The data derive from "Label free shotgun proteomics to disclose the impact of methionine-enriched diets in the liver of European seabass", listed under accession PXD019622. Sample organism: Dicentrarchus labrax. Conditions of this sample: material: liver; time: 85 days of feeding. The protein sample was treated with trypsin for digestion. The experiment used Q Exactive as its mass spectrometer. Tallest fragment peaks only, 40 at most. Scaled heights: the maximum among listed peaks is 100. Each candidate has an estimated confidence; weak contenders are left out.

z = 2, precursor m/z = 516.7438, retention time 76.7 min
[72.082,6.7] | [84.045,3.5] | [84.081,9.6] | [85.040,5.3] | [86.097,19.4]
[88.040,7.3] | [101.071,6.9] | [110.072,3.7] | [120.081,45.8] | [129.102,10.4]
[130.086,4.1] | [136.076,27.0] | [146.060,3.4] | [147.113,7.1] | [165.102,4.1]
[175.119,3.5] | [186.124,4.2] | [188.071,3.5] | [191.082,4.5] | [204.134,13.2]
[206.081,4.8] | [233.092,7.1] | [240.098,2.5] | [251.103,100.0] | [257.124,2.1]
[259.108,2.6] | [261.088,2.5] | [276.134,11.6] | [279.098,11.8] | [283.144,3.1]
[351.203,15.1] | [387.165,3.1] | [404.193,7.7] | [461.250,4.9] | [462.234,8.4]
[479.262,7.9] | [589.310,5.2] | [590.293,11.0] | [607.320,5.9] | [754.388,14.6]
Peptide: DYFQQFGK
Probability correct: 99%
Elemental formula: C49H65N11O14
Calculated monoisotopic mass: 1031.4712 Da
Explained intensity: 81%
Bond coverage: 6 of 7
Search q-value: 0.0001
Assignments: 251.103 a2, 120.081 imm F, 136.076 imm Y, 351.203 y3, 754.388 y6, 204.134 y2, 279.098 b2, 276.134 int(FQ), 590.293 y5-17, 129.102 y1-18, 84.081 imm K-17, 462.234 y4-17, 479.262 y4, 404.193 int(FQQ), 88.040 a1, 147.113 y1, 101.071 imm Q, 607.320 y5, 461.250 y4-18, 186.124 y2-18, 130.086 y1-17, 84.045 imm Q-17, 261.088 b2-18, 257.124 int(QQ)